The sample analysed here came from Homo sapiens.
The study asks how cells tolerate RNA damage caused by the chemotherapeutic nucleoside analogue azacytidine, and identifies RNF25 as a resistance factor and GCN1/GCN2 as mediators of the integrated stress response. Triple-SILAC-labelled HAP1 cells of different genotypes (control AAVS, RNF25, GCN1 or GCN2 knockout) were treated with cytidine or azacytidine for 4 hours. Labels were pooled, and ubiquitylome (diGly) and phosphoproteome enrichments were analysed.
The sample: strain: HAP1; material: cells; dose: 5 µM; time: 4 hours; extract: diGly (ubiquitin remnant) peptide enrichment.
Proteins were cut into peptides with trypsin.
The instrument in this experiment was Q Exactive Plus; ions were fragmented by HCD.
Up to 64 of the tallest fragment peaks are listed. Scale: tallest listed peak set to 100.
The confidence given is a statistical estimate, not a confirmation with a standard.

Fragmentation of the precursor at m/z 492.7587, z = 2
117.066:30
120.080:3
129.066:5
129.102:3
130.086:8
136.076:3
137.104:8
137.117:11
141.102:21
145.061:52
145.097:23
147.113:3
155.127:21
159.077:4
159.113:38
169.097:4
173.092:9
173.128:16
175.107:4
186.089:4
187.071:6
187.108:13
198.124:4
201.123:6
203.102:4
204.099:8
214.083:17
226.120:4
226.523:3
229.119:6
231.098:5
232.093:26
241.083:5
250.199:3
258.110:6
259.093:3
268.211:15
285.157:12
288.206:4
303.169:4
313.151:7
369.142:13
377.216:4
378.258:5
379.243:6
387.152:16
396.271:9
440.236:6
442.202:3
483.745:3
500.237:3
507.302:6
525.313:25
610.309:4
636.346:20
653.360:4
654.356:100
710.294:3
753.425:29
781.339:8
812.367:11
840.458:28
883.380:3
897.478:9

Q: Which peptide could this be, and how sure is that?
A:
  SGSVEEQLK[Label:13C(6)15N(2)]: almost certain, 99%

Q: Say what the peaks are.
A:
m/z 117.066: a2
m/z 137.117: y1-H2O
m/z 145.061: b2
m/z 155.127: y1
m/z 159.113: SV-CO internal
m/z 169.097: SV-H2O internal
m/z 187.108: SV internal
m/z 201.123: VE-CO internal
m/z 204.099: a3
m/z 214.083: b3-H2O
m/z 229.119: VE internal
m/z 231.098: EE-CO internal
m/z 232.093: b3
m/z 241.083: EE-H2O internal
m/z 250.199: y2-H2O
m/z 258.110: EQ internal
m/z 259.093: EE internal
m/z 268.211: y2
m/z 313.151: b4-H2O
m/z 369.142: EEQ-H2O internal
m/z 377.216: y6(2+)
m/z 378.258: y3-H2O
m/z 379.243: y3-NH3
m/z 387.152: EEQ internal
m/z 396.271: y3
m/z 440.236: y8-H2O(2+)
m/z 500.237: EEQL internal
m/z 507.302: y4-H2O
m/z 525.313: y4
m/z 636.346: y5-H2O
m/z 654.356: y5
m/z 753.425: y6
m/z 840.458: y7
m/z 897.478: y8

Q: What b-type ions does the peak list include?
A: b2 and b3.